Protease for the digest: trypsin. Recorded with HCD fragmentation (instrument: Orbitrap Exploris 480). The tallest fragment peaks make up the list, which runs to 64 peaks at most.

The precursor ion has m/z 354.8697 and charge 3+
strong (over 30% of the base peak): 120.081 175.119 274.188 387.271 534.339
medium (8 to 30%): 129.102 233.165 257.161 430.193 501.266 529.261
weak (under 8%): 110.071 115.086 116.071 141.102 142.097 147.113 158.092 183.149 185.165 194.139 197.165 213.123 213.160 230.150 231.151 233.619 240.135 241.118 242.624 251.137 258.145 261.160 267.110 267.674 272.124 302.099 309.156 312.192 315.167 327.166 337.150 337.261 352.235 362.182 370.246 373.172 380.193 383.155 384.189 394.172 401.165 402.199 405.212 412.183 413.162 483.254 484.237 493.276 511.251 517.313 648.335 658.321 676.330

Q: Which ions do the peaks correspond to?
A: y1 = 175.12 | y2 = 274.19 | y3 = 387.27 | y3^2+ = 194.14 | y4 = 534.34 | y4^2+ = 267.67 | b2 = 258.15 | b3 = 373.17 | b4 = 430.19 | b5 = 529.26 | b6 = 676.33 | y1-NH3 = 158.09 | y2-NH3 = 257.16 | y3-NH3 = 370.25 | y4-NH3 = 517.31 | b2-H2O = 240.14 | b2-NH3 = 241.12 | b4-H2O = 412.18 | b4-NH3 = 413.16 | b5-H2O = 511.25 | b6-H2O = 658.32 | a2 = 230.15 | a4 = 402.20 | a5 = 501.27 | a6 = 648.34 | internal IV-CO = 185.17 | internal IV = 213.16 | internal FI-CO = 233.17 | internal FI = 261.16 | internal DGV = 272.12 | internal EDG = 302.10 | internal EDGV = 401.17 | Imm-F = 120.08

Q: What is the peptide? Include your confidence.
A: KEDGVFIVR (confidence 99%)

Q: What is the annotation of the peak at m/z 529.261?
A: The peak at m/z 529.261 is the ion b5, which here means the first 5 residues (KEDGV), charge 1+.